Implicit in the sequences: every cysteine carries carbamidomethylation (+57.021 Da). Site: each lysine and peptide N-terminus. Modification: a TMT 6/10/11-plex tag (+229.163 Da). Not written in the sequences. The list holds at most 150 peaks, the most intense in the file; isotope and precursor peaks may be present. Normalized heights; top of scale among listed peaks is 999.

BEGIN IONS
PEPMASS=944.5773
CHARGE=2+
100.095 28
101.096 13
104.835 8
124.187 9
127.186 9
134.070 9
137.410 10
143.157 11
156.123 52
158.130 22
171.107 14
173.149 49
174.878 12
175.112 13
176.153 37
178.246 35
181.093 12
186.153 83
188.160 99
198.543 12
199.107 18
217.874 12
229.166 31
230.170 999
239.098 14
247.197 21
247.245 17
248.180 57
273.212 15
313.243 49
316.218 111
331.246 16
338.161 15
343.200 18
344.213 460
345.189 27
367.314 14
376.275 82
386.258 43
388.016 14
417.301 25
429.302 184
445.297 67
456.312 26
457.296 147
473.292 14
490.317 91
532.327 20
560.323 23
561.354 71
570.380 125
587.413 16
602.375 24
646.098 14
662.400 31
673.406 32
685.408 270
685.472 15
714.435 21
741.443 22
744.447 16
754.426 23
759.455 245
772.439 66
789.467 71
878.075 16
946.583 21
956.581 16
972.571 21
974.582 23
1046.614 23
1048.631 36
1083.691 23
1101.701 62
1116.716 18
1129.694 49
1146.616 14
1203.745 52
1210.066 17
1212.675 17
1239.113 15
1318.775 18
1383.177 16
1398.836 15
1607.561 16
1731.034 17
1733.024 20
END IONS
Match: NILDSKPTANK (prob. 0.99)
Mods: only the fixed ones | Chemical formula: C75[13C]12H149N18[15N]3O24 | Calculated mass: 1887.1398 Da | Explained intensity: 71% | Cleavages seen: 10 of 10 | Species: Homo sapiens | Measured neutral mass: 1887.140 Da
Fragment ions: [(376.28, "y1"), (490.32, "y2"), (561.35, "y3"), (662.40, "y4"), (759.46, "y5"), (1116.72, "y6"), (1203.75, "y7"), (602.38, "y7++"), (1318.78, "y8"), (344.21, "b1"), (457.30, "b2"), (570.38, "b3"), (685.41, "b4"), (772.44, "b5"), (1129.69, "b6"), (1398.84, "b9"), (473.29, "y2-NH3"), (741.44, "y5-H2O"), (754.43, "b5-H2O"), (316.22, "a1"), (429.30, "a2"), (744.45, "a5"), (1101.70, "a6"), (199.11, "int PT"), (417.30, "int SK-CO"), (445.30, "int SK"), (560.32, "int DSK"), (673.41, "int LDSK"), (230.17, "intact tag")]

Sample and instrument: The biological source of the sample is Homo sapiens. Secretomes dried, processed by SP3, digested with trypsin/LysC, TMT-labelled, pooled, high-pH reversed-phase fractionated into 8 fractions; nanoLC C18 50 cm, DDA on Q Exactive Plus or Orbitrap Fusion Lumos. Conditions of this sample: material: secretome (cell culture supernatant). Proteins were cut into peptides with trypsin.